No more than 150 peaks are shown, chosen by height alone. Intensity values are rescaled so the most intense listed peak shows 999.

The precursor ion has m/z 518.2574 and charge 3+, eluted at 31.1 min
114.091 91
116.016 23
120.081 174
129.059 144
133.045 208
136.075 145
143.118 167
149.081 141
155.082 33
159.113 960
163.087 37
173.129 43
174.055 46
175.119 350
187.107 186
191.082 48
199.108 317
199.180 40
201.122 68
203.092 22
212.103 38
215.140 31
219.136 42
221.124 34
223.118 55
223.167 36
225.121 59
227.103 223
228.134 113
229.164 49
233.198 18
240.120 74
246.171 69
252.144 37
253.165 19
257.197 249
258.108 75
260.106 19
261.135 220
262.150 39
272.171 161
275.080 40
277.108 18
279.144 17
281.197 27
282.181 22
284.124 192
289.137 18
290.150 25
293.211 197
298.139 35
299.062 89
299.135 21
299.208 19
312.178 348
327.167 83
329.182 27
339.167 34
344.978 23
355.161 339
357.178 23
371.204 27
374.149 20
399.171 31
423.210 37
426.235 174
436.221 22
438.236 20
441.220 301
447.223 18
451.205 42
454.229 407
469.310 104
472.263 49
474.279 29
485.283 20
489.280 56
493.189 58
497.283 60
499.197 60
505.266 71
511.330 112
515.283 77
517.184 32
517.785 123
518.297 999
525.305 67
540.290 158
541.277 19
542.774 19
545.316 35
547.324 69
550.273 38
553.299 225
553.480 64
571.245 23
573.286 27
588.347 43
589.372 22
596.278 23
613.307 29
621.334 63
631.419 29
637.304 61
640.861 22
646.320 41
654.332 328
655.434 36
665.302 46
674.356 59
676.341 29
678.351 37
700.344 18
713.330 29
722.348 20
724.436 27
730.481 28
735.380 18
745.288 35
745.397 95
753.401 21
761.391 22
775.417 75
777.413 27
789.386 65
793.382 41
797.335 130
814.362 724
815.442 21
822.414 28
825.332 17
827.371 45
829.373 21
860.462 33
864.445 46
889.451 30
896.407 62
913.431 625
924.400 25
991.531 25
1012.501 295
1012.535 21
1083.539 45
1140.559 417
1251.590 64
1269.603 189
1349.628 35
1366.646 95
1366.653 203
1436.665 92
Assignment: SVPEGAVVC[Carbamidomethyl]NVEHR (very strong)
PTMs: carbamidomethylation on C9; Elemental formula: C64H105N21O22S; Precursor mass error: +2.6 ppm; Explained intensity: 52%; Cleavages seen: 12 of 13; Measured neutral mass: 1551.750 Da; Order not fixed by the main ion series: S1-V2
Marked peaks: y1 at 175.12, y2 at 312.18, y3 at 441.22, y4 at 540.29, y5 at 654.33, y6 at 814.36, y7 at 913.43, y8 at 1012.50, y9 at 1083.54, y10 at 1140.56, y11 at 1269.60, y12 at 1366.65, b2 at 187.11, y3-H2O at 423.21, y5-NH3 at 637.30, y6-NH3 at 797.34, y6-NH3(2+) at 399.17, y7-NH3 at 896.41, y11-H2O at 1251.59, y12-NH3 at 1349.63, a2 at 159.11, int PE-CO at 199.11, int PE at 227.10, int GAV at 228.13, int EGA at 258.11, int VC[Carbamidomethyl] at 260.11, int C[Carbamidomethyl]N at 275.08, int PEG at 284.12, int PEGA at 355.16, int EGAV at 357.18, int VC[Carbamidomethyl]N at 374.15, int PEGAV at 454.23, int PEGAVV at 553.30, imm C(cam) at 133.05

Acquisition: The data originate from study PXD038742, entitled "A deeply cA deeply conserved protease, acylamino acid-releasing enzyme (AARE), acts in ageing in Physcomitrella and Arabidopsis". The study examines the role of acylamino acid-releasing enzymes (AARE), proteases acting on oxidized proteins, in plant ageing in the moss Physcomitrella and in Arabidopsis. Proteomics here covers immunoprecipitations of Citrine-tagged PpAARE isoforms from Physcomitrella protonema to identify the tagged protein and its interaction partners, including other AARE isoforms. For digestion, trypsin was used. For these measurements the instrument was Q Exactive.